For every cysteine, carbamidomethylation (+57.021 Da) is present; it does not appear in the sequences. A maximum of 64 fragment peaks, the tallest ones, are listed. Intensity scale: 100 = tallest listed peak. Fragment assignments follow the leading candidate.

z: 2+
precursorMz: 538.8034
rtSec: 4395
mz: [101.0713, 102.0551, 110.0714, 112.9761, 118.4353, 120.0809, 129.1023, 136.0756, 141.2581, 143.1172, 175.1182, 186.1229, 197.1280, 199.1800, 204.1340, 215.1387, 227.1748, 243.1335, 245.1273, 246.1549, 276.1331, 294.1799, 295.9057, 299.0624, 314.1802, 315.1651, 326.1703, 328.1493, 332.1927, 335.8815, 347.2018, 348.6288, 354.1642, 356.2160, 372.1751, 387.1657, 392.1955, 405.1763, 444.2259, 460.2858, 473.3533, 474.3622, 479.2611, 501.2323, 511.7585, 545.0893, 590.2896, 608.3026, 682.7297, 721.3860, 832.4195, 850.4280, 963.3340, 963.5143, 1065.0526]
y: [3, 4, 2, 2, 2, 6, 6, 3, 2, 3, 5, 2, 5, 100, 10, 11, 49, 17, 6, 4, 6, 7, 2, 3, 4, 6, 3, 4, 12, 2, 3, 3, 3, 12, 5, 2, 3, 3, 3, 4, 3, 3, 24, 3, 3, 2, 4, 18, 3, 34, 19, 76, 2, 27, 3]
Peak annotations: imm(Q) at 101.0713, imm(E) at 102.0551, imm(F) at 120.0809, y1-H2O at 129.1023, y2-H2O at 186.1229, a2 at 199.1800, y2 at 204.1340, internal-LE-CO at 215.1387, b2 at 227.1748, internal-LE at 243.1335, internal-FQ at 276.1331, y3-H2O at 314.1802, y3-NH3 at 315.1651, y3 at 332.1927, internal-ELE-H2O at 354.1642, b3 at 356.2160, internal-ELE at 372.1751, internal-EFQ-H2O at 387.1657, internal-EFQ at 405.1763, y4 at 479.2611, y5-H2O at 590.2896, y5 at 608.3026, y6 at 721.3860, y7-H2O at 832.4195, y7 at 850.4280, y8 at 963.5143
Ranked matches:
#1 ILELEFQGK (99%)
Molecular formula: C50H81N11O15 | Monoisotopic mass: 1075.5914 Da | Precursor mass error: +0.8 ppm | Observed mass: 1075.592 Da | Residues whose order the peaks leave open: G8-K9

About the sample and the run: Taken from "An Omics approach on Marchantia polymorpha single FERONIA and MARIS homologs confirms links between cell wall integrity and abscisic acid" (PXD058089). Organism: Marchantia polymorpha. Recorded for this sample: run type: fraction series; material: thallus with rhizoids; pooled conditions: Tak-1, Tak-2, Mpfer-1, Mpmri-1; extract: strong cation exchange fractionation; fraction: SCX fraction 7. Cleaved with trypsin. MS instrument: Q Exactive Plus | fragmentation: HCD.